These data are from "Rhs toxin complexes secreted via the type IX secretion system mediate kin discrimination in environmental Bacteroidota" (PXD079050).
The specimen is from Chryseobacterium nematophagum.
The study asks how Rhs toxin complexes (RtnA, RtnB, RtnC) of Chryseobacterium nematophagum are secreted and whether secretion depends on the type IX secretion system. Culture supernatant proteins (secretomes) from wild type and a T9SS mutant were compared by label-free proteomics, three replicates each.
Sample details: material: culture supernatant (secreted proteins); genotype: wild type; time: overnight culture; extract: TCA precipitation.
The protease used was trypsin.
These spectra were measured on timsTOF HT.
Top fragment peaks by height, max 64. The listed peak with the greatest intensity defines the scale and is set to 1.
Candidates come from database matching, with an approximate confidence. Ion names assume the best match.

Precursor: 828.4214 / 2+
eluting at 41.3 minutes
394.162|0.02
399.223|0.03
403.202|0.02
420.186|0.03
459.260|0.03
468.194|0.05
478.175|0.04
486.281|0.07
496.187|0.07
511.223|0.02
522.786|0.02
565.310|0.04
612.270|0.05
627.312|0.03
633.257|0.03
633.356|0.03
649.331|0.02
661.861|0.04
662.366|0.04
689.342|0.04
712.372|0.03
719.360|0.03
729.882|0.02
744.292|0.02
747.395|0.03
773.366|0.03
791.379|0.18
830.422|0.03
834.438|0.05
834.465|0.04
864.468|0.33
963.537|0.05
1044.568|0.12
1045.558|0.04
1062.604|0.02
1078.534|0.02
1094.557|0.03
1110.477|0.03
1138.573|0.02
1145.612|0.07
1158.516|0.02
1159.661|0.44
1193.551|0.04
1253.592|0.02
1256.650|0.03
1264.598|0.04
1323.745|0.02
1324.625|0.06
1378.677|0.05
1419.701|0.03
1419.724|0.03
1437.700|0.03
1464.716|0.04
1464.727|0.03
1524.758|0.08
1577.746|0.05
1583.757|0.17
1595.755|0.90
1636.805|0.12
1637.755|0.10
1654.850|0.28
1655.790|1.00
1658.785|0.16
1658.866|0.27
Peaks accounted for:
- 633.356: y6
- 747.395: y7 +N
- 834.438: y8 +S
- 1044.568: y10 +PL
- 522.786: y10^2+
- 1145.612: y11 +T
- 1437.700: y13 +YQ(deam)
- 719.360: y13^2+
- 511.223: b4
- 612.270: b5 +T
- 1256.650: y12-H2O
- 1419.701: y13-H2O
Peptide: FAYQ(deam)TPLSNISASQK, 0.80